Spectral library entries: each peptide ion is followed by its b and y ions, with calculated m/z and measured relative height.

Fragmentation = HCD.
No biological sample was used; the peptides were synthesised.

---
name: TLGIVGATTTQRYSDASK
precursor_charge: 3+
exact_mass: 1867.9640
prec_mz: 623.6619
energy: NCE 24
mz_array: [147.1128, 215.1390, 234.1448, 272.1605, 305.1819, 385.2445, 484.3130, 507.2409, 578.7833, 600.3408, 629.3071, 664.8257, 670.3043, 693.3364, 742.8706, 799.4127, 827.9234, 884.4654]
intensity_array: [164, 309, 17, 273, 53, 140, 52, 6, 14, 10, 39, 46, 12, 514, 732, 62, 999, 17]
annotation: ["y1", "b2", "y2", "b3", "y3", "b4", "b5", "y5", "y10²⁺", "b12²⁺", "y11²⁺", "y12²⁺", "y6", "y13²⁺", "y14²⁺", "y15²⁺", "y16²⁺", "y17²⁺"]

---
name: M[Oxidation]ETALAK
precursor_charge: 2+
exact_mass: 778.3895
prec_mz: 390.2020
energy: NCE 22
mz_array: [147.1128, 218.1499, 277.0853, 331.2340, 402.2711, 503.3188, 562.2542, 632.3614]
intensity_array: [811, 787, 404, 140, 321, 999, 126, 497]
annotation: ["y1", "y2", "b2", "y3", "y4", "y5", "b5", "y6"]

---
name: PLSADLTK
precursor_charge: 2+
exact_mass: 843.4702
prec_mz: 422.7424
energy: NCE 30
mz_array: [147.1128, 211.1441, 248.1605, 298.1761, 361.2445, 476.2715, 484.2402, 547.3086, 597.3243, 634.3406, 747.4247]
intensity_array: [142, 201, 241, 40, 153, 74, 106, 83, 20, 999, 545]
annotation: ["y1", "b2", "y2", "b3", "y3", "y4", "b5", "y5", "b6", "y6", "y7"]

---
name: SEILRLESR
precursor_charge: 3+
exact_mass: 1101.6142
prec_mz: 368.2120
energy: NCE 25
mz_array: [175.1190, 217.0819, 262.1510, 300.1792, 330.1660, 330.6930, 387.2350, 391.1936, 443.7771, 504.2776, 508.2984, 599.3511, 660.3787, 712.4352, 841.4778]
intensity_array: [12, 117, 84, 1, 6, 44, 236, 8, 999, 21, 185, 3, 1, 6, 1]
annotation: ["y1", "b2", "y2", "b5²⁺", "b3", "y5²⁺", "y6²⁺", "y3", "y7²⁺", "y4", "y8²⁺", "b5", "y5", "b6", "b7"]

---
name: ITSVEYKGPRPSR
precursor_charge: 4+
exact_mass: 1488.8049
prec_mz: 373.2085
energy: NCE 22
mz_array: [175.1190, 215.1390, 306.6824, 320.8506, 335.1932, 359.2037, 363.8648, 396.8876, 399.2407, 401.2395, 425.8983, 439.2383, 459.5809, 480.7723, 545.2936, 594.8278, 638.3439]
intensity_array: [13, 48, 6, 49, 54, 7, 12, 101, 37, 4, 460, 36, 999, 106, 409, 268, 92]
annotation: ["y1", "b2", "y5²⁺", "y8³⁺", "y6²⁺", "y3", "y9³⁺", "y10³⁺", "y7²⁺", "b4", "y11³⁺", "b12³⁺", "y12³⁺", "y8²⁺", "y9²⁺", "y10²⁺", "y11²⁺"]

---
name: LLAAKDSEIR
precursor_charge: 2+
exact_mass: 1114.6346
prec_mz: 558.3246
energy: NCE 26
mz_array: [175.1190, 227.1754, 288.2030, 298.2125, 369.2496, 374.2034, 409.7220, 417.2456, 445.2405, 497.3446, 501.7826, 504.2776, 612.3715, 619.3046, 699.4036, 747.3995, 818.4366, 828.4462, 889.4738, 941.5302, 1002.5579]
intensity_array: [73, 359, 367, 236, 94, 74, 116, 7, 999, 29, 442, 126, 64, 291, 8, 226, 233, 175, 532, 21, 27]
annotation: ["y1", "b2", "y2", "b3", "b4", "y6²⁺", "y7²⁺", "y3", "y8²⁺", "b5", "y9²⁺", "y4", "b6", "y5", "b7", "y6", "y7", "b8", "y8", "b9", "y9"]

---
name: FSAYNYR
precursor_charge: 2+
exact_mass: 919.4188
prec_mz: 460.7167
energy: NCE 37
mz_array: [175.1190, 235.1077, 306.1448, 308.1479, 338.1823, 452.2252, 615.2885, 686.3256, 773.3577]
intensity_array: [401, 231, 11, 10, 158, 288, 511, 892, 999]
annotation: ["y1", "b2", "b3", "y4²⁺", "y2", "y3", "y4", "y5", "y6"]

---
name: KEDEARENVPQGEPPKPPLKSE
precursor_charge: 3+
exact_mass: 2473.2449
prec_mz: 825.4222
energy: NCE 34
mz_array: [148.0604, 235.0925, 258.1448, 335.6921, 363.1874, 373.1718, 429.7012, 448.2660, 476.2715, 486.7227, 496.7924, 502.2144, 536.2569, 573.3243, 584.7833, 648.8126, 670.3770, 677.3233, 702.3801, 729.3526, 741.8446, 790.3710, 798.4720, 838.8973, 858.3952, 895.5247, 902.9448, 951.4713, 972.4381, 987.0262, 992.5775, 1051.5475, 1056.5397, 1071.5065, 1109.0609, 1120.5872, 1121.6201, 1168.5593, 1173.5823, 1178.6416, 1296.6179, 1306.7002, 1353.6393, 1403.7529, 1482.6819]
intensity_array: [76, 202, 40, 22, 163, 53, 15, 22, 15, 225, 317, 15, 237, 79, 87, 79, 999, 66, 69, 20, 155, 31, 55, 12, 16, 113, 11, 24, 136, 16, 501, 13, 32, 267, 36, 11, 19, 11, 21, 78, 15, 12, 20, 37, 57]
annotation: ["y1", "y2", "b2", "y6²⁺", "y3", "b3", "b7²⁺", "y8²⁺", "y4", "b8²⁺", "y9²⁺", "b4", "b9²⁺", "y5", "b10²⁺", "b11²⁺", "y6", "b12²⁺", "y13²⁺", "b6", "b13²⁺", "b14²⁺", "y7", "b15²⁺", "b7", "y8", "b16²⁺", "b17²⁺", "b8", "y18²⁺", "y9", "y19²⁺", "b19²⁺", "b9", "y20²⁺", "b20²⁺", "y10", "b10", "y21²⁺", "y11", "b11", "y12", "b12", "y13", "b13"]